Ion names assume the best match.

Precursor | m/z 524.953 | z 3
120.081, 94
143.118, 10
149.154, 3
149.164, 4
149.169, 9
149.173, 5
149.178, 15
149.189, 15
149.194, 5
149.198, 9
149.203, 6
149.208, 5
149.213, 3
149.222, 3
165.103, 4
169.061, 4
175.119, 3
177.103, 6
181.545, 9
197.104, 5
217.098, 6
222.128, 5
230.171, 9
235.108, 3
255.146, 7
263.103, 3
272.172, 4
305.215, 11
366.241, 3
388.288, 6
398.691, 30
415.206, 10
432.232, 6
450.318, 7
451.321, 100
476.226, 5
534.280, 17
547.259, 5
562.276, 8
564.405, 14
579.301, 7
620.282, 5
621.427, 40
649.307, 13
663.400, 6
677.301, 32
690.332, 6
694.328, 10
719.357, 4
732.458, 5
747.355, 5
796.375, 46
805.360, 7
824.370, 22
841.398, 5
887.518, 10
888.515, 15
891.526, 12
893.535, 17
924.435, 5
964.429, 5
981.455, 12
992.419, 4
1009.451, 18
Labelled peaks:
451.321	y_1
564.405	y_2
621.427	y_3
263.103	b_2
476.226	b_4
620.282	b_6
677.301	b_7
824.370	b_8
1009.451	b_10
732.458	y_4-17
992.419	b_10-17
235.108	a_2
649.307	a_7
796.375	a_8
981.455	a_10
120.081	immonium F
305.215	tag ion
Peptide matches:
#1 FDGRGSGFQGLK(tmtpro) - almost certain, 99%
Modified residues: a TMTpro tag on K12; Chemical formula: C64[13C]7H110N18[15N]2O20; Share of listed intensity explained: 54%; Backbone bonds with an ion: 8 of 11; Source protein: Inactive dipeptidyl peptidase 10 (Dpp10, Q6NXK7)

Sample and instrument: Sample source (organism): Mus musculus. Sample details: strain: Ts65Dn x B6C3F1 offspring; material: cerebral cortex synaptic fraction; extract: Triton-insoluble synaptic fraction. Proteins were digested with trypsin. Spectra from Orbitrap Fusion.